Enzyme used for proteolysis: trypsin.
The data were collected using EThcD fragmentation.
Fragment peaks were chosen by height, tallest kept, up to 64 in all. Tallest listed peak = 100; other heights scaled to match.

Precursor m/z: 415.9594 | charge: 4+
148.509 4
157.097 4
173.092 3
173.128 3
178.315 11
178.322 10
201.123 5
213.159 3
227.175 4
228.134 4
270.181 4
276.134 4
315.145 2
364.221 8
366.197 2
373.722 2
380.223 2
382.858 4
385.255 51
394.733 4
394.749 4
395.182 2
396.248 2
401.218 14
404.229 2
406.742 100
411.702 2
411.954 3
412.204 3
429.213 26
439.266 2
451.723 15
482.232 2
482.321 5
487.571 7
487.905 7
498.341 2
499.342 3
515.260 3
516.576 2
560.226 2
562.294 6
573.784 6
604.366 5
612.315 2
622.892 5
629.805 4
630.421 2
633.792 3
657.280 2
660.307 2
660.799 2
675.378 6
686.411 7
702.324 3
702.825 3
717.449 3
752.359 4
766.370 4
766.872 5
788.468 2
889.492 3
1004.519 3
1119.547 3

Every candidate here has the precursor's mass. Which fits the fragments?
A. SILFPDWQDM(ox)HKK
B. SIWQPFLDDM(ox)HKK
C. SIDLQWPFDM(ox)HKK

Choose B, SIWQPFLDDM(ox)HKK. Matched b, y, c and z ions stand at 8 for A, 17 for B and 9 for C.

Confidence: confident
Ions assigned: a2 173.128, b2 201.123, y9+++ 382.858, y6++ 395.182, z3 396.248, c3 404.229, prec-NH3++++ 411.702, prec-NH3++++ M+1 411.954, prec-NH3++++ M+2 412.204, y7++ 451.723, z11+++ 482.232, y11+++ 487.571, y11+++ M+1 487.905, b4 515.260, y9++ 573.784, b5 612.315, z10++ 629.805, c11++ 702.324, c11++ M+1 702.825, c12++ 766.370, c12++ M+1 766.872, c7 889.492, c8 1004.519, c9 1119.547